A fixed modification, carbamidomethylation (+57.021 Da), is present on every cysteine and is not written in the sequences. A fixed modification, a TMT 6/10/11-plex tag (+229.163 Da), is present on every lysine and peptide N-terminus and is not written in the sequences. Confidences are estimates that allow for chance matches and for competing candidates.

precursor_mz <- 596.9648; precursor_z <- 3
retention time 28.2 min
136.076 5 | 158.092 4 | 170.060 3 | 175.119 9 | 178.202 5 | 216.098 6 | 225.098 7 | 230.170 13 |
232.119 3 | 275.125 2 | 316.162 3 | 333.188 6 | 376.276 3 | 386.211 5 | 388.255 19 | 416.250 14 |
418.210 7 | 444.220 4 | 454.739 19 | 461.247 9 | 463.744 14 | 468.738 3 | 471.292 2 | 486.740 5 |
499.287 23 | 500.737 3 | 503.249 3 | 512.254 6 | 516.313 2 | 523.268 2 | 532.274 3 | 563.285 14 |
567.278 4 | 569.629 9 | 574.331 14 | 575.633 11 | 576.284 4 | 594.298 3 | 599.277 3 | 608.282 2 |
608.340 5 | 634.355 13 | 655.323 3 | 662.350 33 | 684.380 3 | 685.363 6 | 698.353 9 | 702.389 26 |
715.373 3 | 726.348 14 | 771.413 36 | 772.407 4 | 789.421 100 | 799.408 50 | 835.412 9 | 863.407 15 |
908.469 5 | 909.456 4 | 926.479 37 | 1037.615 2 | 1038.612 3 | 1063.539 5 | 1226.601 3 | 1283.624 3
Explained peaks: 175.119 y1 +R, 333.188 y3 +GT, 461.247 y4 +Q, 574.331 y5 +L, 702.389 y6 +Q, 789.421 y7 +S, 926.479 y8 +H, 463.744 y8^2, 1063.539 y9 +H, 532.274 y9^2, 1226.601 y10 +Y, 416.250 b1 +W, 563.285 b2 +M[+15.9949], 726.348 b3 +Y, 863.407 b4 +H, 500.737 b5^2 +H, 608.282 b7^2 +SQ, 158.092 y1-17, 316.162 y3-17, 444.220 y4-17, 684.380 y6-18, 685.363 y6-17, 771.413 y7-18, 386.211 y7-18^2, 908.469 y8-18, 909.456 y8-17, 454.739 y8-18^2, 523.268 y9-18^2, 499.287 b2-64, 662.350 b3-64, 799.408 b4-64, 599.277 b7-18^2, 388.255 a1, 698.353 a3, 835.412 a4, 575.633 parent-64^3, 216.098 internal-SQ, 225.098 internal-HS, 275.125 internal-HH, 136.076 imm Y, 230.170 intact tag
Proposed sequence: WM[+15.9949]YHHSQLQGTR [0.99]
Modified residues: oxidation on M2
Theoretical neutral mass: 1787.8729 Da
Cleavages seen: 10 of 11
Protein: Aflatoxin B1 aldehyde reductase member 2 (Akr7a2, Q8CG76)
Position in protein: 306-317
Organism: Mus musculus
Neutral mass: 1787.873 Da
Order not shown by the fragments: G10-T11

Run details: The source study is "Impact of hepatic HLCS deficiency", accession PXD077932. The sample was prepared from Mus musculus. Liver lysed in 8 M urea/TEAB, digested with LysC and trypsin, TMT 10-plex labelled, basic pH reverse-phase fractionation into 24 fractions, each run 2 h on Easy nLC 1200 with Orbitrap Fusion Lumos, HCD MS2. Experimental condition: run type: fraction series; material: liver; genotype: Hlcs floxed; time: 24 h fasted; tmt mix: eGFP-injected control and iCre-injected Hlcs liver knockout; fraction: 4. Proteins were proteolysed with trypsin. How were the spectra acquired? On Orbitrap Fusion Lumos, using HCD.